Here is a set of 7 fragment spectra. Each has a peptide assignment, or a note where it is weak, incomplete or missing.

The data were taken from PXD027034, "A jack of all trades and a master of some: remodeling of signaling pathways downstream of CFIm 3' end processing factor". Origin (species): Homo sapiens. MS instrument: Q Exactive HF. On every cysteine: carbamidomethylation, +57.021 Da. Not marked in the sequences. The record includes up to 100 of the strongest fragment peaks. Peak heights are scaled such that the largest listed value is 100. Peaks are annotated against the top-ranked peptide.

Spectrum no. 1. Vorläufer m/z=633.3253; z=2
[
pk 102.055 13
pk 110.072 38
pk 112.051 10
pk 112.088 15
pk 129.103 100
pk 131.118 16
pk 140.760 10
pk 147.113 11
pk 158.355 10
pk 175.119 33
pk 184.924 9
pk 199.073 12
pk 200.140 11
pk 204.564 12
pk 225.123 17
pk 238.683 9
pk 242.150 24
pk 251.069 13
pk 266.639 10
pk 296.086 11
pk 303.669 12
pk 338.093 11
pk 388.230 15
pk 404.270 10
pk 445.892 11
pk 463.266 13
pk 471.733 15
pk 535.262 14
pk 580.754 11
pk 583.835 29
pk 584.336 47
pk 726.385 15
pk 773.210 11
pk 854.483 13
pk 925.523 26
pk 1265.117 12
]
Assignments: none
Possible peptides: unknown

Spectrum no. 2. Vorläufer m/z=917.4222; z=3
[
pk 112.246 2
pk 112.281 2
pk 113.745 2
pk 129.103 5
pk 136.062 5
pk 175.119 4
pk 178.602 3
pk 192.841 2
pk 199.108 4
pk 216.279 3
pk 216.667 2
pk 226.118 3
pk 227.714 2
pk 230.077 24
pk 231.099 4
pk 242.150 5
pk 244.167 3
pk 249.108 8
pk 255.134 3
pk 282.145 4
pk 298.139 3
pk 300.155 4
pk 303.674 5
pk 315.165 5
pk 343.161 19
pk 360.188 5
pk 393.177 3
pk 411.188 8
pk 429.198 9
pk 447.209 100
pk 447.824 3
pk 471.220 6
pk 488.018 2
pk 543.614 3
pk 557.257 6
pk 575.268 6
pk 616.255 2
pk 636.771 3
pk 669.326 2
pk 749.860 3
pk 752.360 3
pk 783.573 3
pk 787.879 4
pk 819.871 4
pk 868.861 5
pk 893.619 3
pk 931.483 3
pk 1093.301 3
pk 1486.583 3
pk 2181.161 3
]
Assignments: none
Possible peptides: unassigned

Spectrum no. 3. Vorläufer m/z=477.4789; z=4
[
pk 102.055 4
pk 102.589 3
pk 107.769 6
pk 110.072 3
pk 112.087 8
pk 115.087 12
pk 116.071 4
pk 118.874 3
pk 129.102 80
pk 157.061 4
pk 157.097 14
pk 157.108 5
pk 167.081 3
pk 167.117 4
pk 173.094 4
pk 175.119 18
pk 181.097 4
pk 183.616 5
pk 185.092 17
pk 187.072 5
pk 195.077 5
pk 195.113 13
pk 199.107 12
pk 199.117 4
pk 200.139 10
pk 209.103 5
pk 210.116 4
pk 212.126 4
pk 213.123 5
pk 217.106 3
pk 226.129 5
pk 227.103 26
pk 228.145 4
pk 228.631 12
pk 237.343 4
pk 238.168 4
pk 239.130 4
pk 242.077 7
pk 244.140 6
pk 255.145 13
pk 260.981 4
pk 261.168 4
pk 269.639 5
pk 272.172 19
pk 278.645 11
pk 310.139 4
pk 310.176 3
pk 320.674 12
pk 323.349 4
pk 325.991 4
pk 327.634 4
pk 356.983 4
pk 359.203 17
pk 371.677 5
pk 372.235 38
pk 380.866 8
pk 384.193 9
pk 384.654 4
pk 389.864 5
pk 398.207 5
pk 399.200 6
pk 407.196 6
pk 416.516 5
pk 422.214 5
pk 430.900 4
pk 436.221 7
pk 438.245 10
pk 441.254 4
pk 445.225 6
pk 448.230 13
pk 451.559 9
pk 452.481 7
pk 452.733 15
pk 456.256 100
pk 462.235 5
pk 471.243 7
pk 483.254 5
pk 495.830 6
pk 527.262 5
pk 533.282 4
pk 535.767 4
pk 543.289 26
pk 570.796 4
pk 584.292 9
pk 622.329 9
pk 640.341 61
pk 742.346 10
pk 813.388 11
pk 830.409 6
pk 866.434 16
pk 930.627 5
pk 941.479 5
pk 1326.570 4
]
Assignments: none
Possible peptides: no confident match

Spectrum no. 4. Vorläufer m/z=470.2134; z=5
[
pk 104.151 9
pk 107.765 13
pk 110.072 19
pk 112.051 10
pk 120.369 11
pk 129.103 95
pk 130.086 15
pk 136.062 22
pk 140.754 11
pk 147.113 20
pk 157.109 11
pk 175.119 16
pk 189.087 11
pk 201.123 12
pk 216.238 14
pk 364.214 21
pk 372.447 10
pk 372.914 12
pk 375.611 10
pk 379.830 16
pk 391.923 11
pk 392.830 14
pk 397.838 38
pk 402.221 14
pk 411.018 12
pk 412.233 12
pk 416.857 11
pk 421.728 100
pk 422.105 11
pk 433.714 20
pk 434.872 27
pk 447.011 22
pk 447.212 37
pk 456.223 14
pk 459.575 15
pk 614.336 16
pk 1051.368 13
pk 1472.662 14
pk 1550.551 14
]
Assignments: none
Possible peptides: no reliable match

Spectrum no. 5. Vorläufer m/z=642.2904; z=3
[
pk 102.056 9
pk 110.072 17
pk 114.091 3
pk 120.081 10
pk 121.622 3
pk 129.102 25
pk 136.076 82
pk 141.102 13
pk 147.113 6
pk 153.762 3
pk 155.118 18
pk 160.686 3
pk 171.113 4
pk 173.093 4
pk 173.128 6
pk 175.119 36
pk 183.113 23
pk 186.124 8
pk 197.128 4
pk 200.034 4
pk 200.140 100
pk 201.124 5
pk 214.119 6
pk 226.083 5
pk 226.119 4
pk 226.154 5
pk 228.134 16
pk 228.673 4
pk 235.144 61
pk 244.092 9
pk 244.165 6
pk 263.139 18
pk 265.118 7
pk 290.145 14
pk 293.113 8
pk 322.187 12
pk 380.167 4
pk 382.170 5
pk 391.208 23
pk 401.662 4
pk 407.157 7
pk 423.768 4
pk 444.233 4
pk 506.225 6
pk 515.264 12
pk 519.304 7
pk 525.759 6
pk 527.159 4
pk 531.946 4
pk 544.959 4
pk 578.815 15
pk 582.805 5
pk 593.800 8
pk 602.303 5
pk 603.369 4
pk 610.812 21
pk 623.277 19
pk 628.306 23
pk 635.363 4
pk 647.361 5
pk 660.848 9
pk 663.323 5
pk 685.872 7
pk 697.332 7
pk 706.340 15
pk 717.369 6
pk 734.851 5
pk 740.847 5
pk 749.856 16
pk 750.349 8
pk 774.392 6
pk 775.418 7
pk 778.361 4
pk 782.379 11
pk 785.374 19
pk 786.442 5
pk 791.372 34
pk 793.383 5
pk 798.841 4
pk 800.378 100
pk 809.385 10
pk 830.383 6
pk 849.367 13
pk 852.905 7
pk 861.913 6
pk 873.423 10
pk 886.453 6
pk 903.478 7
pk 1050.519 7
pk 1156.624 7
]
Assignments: 175.119 = y1 +R, 290.145 = y2 +D, 623.277 = y5 +FGE, 873.423 = y7 +HI, 515.264 = y8 2+ +R, 628.306 = y10 2+ +PE, 798.841 = y13 2+ +SSS[+79.9663], 849.367 = y14 2+ +T, 228.134 = b2 +NI, 706.340 = y12-H3PO4 2+, 749.856 = y13-H3PO4 2+, 800.378 = y14-H3PO4 2+, 200.140 = a2, 102.056 = imm. E, 110.072 = imm. H, 120.081 = imm. F, 750.349 = y13-H3PO4 2+ 13C
Possible peptides: {"NITSSS[+79.9663]PERHIFGEDR": "likely, 75%", "NITSS[+79.9663]SPERHIFGEDR": "unlikely, 20%"}
The peaks do not settle the modification site.

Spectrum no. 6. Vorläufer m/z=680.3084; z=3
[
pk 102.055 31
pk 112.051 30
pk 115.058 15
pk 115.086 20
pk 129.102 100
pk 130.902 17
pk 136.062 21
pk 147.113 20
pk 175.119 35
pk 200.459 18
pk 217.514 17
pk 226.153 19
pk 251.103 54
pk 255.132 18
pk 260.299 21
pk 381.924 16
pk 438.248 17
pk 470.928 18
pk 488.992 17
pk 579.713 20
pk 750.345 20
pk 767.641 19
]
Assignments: none
Possible peptides: no peptide assigned

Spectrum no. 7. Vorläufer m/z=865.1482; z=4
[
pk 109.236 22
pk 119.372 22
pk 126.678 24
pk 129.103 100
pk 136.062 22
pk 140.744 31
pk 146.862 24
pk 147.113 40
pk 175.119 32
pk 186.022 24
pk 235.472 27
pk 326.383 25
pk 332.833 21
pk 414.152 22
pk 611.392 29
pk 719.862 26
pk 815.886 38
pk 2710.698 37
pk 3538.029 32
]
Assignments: none
Possible peptides: unassigned